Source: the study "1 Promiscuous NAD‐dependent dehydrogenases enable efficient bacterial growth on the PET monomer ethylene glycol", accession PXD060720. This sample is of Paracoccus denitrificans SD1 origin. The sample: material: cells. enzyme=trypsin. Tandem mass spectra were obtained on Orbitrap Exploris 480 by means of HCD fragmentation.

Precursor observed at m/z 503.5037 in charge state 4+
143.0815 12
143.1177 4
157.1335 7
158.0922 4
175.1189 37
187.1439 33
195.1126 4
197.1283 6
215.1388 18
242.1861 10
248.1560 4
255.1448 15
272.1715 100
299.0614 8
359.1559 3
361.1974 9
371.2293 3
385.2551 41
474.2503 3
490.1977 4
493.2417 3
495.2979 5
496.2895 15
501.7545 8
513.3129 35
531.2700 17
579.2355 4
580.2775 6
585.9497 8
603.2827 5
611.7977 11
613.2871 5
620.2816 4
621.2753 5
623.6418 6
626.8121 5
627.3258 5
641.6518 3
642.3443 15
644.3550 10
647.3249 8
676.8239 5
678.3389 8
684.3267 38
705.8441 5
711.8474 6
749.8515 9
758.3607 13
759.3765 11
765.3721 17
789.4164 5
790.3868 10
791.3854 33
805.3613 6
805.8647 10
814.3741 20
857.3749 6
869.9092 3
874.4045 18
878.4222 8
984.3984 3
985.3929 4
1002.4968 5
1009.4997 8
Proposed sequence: AALKEEFGYKN[Deamidated]DMQIPR
ID confidence: 0.99
Calculated monoisotopic mass: 2009.9881 Da; Matched intensity: 63%; Protein match: Large ribosomal subunit protein uL5 (rplE, A1B039)
Peak assignments: 175.12 is y1, 272.17 is y2, 385.26 is y3, 644.36 is y5, 759.38 is y6, 874.40 is y7, 1002.50 is y8, 501.75 is y8^2+, 611.80 is y10^2+, 814.37 is y13^2+, 878.42 is y14^2+, 585.95 is y14^3+, 623.64 is y15^3+, 647.32 is y16^3+, 143.08 is b2, 642.34 is b6, 789.42 is b7, 1009.50 is b9, 626.81 is b11^2+, 684.33 is b12^2+, 749.85 is b13^2+, 158.09 is y1-NH3, 255.14 is y2-NH3, 496.29 is y4-NH3, 627.33 is y5-NH3, 857.37 is y7-NH3, 493.24 is y8-NH3^2+, 603.28 is y10-NH3^2+, 676.82 is y11-NH3^2+, 805.86 is y13-NH3^2+, 869.91 is y14-NH3^2+, 805.36 is b14-NH3^2+, 242.19 is int LK, 359.16 is int KN[Deamidated]D, 371.23 is int LKE, 490.20 is int KN[Deamidated]DM